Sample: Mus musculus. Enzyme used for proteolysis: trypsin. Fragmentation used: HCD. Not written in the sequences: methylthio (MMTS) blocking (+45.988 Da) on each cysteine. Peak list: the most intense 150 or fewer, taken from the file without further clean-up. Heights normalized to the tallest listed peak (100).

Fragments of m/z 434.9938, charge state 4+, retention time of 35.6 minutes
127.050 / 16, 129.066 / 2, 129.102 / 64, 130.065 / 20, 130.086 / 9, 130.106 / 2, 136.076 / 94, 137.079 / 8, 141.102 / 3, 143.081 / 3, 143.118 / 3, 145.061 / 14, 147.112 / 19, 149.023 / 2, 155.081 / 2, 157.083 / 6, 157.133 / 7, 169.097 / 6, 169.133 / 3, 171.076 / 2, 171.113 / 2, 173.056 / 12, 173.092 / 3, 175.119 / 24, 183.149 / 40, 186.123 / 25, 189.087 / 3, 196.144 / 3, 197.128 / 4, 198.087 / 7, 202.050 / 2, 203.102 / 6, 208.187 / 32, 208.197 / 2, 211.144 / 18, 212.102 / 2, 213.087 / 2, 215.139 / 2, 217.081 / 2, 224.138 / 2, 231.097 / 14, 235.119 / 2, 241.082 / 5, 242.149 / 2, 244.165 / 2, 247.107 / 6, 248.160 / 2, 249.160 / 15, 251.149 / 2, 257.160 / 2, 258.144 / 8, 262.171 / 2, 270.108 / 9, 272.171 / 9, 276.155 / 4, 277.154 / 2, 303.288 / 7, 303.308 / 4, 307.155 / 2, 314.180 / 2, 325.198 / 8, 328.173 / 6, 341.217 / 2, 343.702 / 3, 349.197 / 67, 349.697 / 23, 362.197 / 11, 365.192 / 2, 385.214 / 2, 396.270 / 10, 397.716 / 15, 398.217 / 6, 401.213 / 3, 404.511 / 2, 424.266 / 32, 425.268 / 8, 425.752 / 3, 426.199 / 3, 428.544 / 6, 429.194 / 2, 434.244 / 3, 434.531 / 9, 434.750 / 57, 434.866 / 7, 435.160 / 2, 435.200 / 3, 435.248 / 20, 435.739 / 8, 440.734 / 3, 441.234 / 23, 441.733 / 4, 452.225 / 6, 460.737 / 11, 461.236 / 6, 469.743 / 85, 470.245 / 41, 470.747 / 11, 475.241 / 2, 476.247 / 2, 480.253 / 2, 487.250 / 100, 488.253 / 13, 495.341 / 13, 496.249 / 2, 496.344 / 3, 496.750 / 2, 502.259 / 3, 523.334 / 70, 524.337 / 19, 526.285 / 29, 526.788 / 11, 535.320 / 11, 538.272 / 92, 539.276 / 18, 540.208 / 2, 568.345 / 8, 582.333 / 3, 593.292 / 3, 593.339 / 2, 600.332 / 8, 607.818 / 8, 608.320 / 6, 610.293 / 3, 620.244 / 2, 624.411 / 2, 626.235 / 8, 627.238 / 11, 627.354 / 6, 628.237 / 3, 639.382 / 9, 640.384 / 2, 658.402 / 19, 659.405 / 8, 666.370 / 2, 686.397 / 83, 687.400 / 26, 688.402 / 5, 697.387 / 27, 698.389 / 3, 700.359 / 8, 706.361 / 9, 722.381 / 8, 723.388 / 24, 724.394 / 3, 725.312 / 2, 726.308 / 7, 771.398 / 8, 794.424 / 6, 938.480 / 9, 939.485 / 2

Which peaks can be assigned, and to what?
175.119 → y1
538.272 → y4
666.370 → y5
723.388 → y6
362.197 → y6++
794.424 → y7
397.716 → y7++
441.234 → y8++
938.480 → y9
469.743 → y9++
526.285 → y10++
607.818 → y11++
325.198 → b3
424.266 → b4
523.334 → b5
262.171 → b5++
686.397 → b6
343.702 → b6++
706.361 → y6-NH3
460.737 → y9-H2O++
396.270 → a4
495.341 → a5
658.402 → a6
127.050 → internal GS-H2O
129.066 → internal AG
141.102 → internal PA-CO
143.118 → internal AV-CO
145.061 → internal GS
169.097 → internal PA
171.113 → internal AV
186.123 → internal GK
235.119 → internal PH
249.160 → internal YI-CO
257.160 → internal AGK
258.144 → internal IGS
277.154 → internal YI
136.076 → Y immonium
137.079 → Y immonium isotope
398.217 → y7++ isotope
425.268 → b4 isotope
441.733 → y8++ isotope
461.236 → y9-H2O++ isotope
470.245 → y9++ isotope
470.747 → y9++ 2nd isotope
496.344 → a5 isotope
524.337 → b5 isotope
526.788 → y10++ isotope
539.276 → y4 isotope
608.320 → y11++ isotope
659.405 → a6 isotope
687.400 → b6 isotope
688.402 → b6 2nd isotope
724.394 → y6 isotope
939.485 → y9 isotope

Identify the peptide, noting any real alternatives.
RPAVVYIGSAGKPHER 99%